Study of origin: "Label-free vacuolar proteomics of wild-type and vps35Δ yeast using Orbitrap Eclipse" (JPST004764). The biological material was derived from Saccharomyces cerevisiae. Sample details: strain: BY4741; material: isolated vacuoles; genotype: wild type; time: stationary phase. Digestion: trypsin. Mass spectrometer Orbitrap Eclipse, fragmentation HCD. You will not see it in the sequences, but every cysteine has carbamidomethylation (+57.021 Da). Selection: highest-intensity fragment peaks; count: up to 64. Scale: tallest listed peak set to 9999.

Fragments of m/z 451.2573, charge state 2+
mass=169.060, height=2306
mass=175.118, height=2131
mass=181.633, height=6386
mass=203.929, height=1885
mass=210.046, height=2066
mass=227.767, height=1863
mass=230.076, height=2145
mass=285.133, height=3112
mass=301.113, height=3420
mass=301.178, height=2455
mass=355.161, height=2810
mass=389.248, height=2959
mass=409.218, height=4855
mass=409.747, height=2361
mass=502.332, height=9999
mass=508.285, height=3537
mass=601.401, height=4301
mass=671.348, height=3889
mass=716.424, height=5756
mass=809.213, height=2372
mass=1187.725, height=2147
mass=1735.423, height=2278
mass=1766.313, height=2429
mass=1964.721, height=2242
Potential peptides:
* ANDVLTIR (99%)
Chemical formula: C38H68N12O13; Explained intensity: 39%; Cleavages seen: 5 of 7; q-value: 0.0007; Protein: Pyruvate kinase 1 (CDC19, P00549); Observed mass: 900.500 Da; Peptide ends: one end was not made by the enzyme; Order not fixed by the main ion series: A1-N2, T6-I7
Interpreted peaks: b(2)-NH3 (169.060), y(1) (175.118), b(3) (301.113), y(3) (389.248), y(4) (502.332), y(5) (601.401), y(6) (716.424)